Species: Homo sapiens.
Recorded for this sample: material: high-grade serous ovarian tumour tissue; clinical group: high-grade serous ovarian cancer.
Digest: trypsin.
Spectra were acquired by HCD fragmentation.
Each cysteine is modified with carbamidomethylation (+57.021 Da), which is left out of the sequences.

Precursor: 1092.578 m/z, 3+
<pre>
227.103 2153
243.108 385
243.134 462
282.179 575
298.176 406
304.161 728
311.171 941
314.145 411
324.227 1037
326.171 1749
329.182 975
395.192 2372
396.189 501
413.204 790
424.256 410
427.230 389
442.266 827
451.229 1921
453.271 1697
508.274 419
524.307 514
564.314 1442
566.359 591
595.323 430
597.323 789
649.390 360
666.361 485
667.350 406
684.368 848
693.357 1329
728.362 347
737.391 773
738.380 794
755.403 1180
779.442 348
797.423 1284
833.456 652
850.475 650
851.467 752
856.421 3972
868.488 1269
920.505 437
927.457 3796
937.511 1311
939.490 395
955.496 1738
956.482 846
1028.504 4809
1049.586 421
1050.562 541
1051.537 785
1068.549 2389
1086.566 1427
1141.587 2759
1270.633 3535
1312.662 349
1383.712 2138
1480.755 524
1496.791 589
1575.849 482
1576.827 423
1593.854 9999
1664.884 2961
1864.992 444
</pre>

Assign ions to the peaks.
* 227.10 = int PE
* 243.11 = int NQ
* 243.13 = int LE
* 282.18 = int IAP
* 304.16 = y2
* 311.17 = b4-H2O
* 314.15 = int NQA
* 324.23 = int PLL
* 326.17 = int PEV
* 329.18 = b4
* 413.20 = int PEVS
* 424.26 = b5-H2O
* 427.23 = int INQA
* 442.27 = b5
* 451.23 = y3
* 453.27 = int PLLE
* 564.31 = y4
* 597.32 = int PEVSIA
* 666.36 = b7-H2O
* 684.37 = b7
* 693.36 = y5
* 737.39 = b8-H2O
* 738.38 = b8-NH3
* 755.40 = b8
* 797.42 = y13^2+
* 850.48 = b9-H2O
* 851.47 = b9-NH3
* 856.42 = y6
* 868.49 = b9
* 927.46 = y7
* 937.51 = b10-H2O
* 1028.50 = y8
* 1068.55 = b11-H2O
* 1086.57 = b11
* 1141.59 = y9
* 1270.63 = y10
* 1312.66 = b13
* 1383.71 = y11
* 1480.76 = b15-H2O
* 1496.79 = y12
* 1575.85 = y13-H2O
* 1576.83 = y13-NH3
* 1593.85 = y13
* 1664.88 = y14
* 1864.99 = y16

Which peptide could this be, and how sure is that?
AASVINQALSMPEVSIAPLLELTAYEIFER
Match confidence: confident, 99%

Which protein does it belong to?
Nucleolar complex protein 4 homolog (NOC4L, Q9BVI4), residues 452 to 481.

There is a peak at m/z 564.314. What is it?
The ion y4 accounts for m/z 564.314: the last 4 residues (IFER), charge 1+.

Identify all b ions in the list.
b4, b5, b7, b8, b9, b11 and b13.